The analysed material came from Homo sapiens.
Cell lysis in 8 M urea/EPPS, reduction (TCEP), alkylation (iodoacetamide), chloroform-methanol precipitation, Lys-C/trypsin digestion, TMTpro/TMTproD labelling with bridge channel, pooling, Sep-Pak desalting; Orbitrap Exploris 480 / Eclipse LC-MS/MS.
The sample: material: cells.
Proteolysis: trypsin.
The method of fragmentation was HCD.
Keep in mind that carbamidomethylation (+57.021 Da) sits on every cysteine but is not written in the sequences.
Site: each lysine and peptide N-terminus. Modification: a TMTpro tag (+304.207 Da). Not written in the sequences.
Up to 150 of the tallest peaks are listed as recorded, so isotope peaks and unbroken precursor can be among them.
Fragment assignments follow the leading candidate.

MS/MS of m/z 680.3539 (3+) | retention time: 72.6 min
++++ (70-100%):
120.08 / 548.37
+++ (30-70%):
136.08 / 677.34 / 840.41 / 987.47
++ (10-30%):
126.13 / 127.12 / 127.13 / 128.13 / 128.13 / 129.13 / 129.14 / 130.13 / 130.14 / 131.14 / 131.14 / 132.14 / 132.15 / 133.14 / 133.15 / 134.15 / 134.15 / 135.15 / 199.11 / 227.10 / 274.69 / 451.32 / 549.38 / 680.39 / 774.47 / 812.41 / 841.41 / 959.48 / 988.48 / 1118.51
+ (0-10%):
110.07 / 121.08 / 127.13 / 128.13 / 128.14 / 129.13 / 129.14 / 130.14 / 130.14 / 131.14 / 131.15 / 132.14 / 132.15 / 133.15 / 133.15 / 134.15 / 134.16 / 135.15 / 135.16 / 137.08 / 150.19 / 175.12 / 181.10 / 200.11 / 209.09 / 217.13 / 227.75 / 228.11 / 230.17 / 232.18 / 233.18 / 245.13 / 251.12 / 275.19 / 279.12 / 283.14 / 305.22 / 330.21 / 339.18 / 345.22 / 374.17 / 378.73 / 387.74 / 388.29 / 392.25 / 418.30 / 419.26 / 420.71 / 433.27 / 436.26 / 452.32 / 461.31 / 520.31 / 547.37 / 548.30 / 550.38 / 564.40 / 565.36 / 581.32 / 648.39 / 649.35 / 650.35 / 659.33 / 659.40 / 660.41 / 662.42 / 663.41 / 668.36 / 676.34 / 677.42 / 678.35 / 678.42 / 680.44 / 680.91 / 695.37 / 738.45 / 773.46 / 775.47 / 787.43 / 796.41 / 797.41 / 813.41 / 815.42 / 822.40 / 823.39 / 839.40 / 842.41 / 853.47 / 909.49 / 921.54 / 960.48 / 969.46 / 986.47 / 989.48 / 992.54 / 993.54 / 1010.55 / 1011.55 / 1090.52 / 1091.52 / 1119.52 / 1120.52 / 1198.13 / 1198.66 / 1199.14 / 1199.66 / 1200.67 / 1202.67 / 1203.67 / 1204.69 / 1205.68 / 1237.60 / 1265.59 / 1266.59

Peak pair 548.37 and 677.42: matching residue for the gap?
Delta = 129.05; match: glutamate (E) (residue mass 129.04).

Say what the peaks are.
120.08  Imm-F
121.08  Imm-F+i
126.13  tag reporter
127.12  tag reporter
127.13  tag reporter
127.13  tag reporter
128.13  tag reporter
128.13  tag reporter
128.13  tag reporter
128.14  tag reporter
129.13  tag reporter
129.13  tag reporter
129.14  tag reporter
129.14  tag reporter
130.13  tag reporter
130.14  tag reporter
130.14  tag reporter
130.14  tag reporter
131.14  tag reporter
131.14  tag reporter
131.14  tag reporter
131.15  tag reporter
132.14  tag reporter
132.14  tag reporter
132.15  tag reporter
132.15  tag reporter
133.14  tag reporter
133.15  tag reporter
133.15  tag reporter
133.15  tag reporter
134.15  tag reporter
134.15  tag reporter
134.15  tag reporter
134.16  tag reporter
135.15  tag reporter
135.15  tag reporter
135.16  tag reporter
136.08  Imm-Y
137.08  Imm-Y+i
199.11  int PE-28
200.11  int PE-28+i
209.09  int PE-18
217.13  int FP-28
227.10  int PE
228.11  int PE+i
245.13  int FP
251.12  int FM-28
274.69  y2^2
275.19  y2^2+i
279.12  int FM
305.22  whole tag
330.21  y3-18^2
374.17  int FPE
378.73  y4-18^2
387.74  y4^2
419.26  b1
451.32  y1
452.32  y1+i
520.31  a2
548.30  b2
548.37  y2
549.38  y2+i
550.38  y2+2i
649.35  a3
650.35  a3+i
659.33  b3-18
659.40  y3-18
660.41  y3-18+i
677.34  b3
677.42  y3
678.35  b3+i
678.42  y3+i
774.47  y4
775.47  y4+i
812.41  a4
813.41  a4+i
822.40  b4-18
840.41  b4
841.41  b4+i
842.41  b4+2i
921.54  y5
959.48  a5
960.48  a5+i
969.46  b5-18
987.47  b5
988.48  b5+i
989.48  b5+2i
1090.52  a6
1091.52  a6+i
1118.51  b6
1119.52  b6+i
1120.52  b6+2i
1265.59  b7
1266.59  b7+i

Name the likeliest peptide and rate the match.
NEEYFMFPEPK, probability 0.99

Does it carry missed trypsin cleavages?
Missed cleavages: none.

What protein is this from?
Maternal embryonic leucine zipper kinase (MELK, Q14680), residues 435 to 445.